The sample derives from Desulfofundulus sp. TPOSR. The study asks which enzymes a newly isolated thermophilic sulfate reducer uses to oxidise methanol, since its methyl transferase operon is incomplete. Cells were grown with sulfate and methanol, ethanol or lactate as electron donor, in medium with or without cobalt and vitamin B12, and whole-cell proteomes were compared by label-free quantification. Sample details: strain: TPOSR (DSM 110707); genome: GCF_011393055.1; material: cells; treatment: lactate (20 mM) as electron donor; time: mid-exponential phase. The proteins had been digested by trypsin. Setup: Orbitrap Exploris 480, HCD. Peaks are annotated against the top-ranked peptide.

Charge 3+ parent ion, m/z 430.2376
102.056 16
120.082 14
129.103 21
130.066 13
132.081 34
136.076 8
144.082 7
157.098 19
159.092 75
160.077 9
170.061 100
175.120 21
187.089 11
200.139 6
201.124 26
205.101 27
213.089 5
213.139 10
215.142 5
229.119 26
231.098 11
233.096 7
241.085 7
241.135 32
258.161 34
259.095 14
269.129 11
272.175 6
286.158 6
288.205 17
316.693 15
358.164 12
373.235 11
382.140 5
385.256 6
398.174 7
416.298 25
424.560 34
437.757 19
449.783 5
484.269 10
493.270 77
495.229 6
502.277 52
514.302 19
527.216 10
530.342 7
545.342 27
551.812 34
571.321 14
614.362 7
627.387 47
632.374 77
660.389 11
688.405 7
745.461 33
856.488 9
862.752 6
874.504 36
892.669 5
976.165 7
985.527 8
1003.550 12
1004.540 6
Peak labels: 175.120 (y1), 288.205 (y2), 416.298 (y3), 545.342 (y4), 632.374 (y5), 316.693 (y5++), 745.461 (y6), 373.235 (y6++), 874.504 (y7), 437.757 (y7++), 1003.550 (y8), 502.277 (y8++), 551.812 (y9++), 286.158 (b2), 200.139 (y3-NH3++), 614.362 (y5-H2O), 856.488 (y7-H2O), 985.527 (y8-H2O), 493.270 (y8-H2O++), 258.161 (a2), 424.560 (prec-NH3+++), 201.124 (int(LS)), 229.119 (int(VE)), 231.098 (int(EE-CO)), 241.085 (int(EE-H2O)), 259.095 (int(EE)), 358.164 (int(VEE)), 102.056 (Imm-E), 159.092 (Imm-W)
ID: WVEELSEKIR, 99%
Elemental formula: C58H93N15O18
Calculated monoisotopic mass: 1287.6823 Da
Mass error: +6.7 ppm
Matched intensity: 59%
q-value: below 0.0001
From protein: CRISPR-associated protein Cas5h (SAMN02745219_03417, A0A1M6MEW8)
Location: 118-127
Measured neutral mass: 1287.691 Da
Stretches of unproven order: none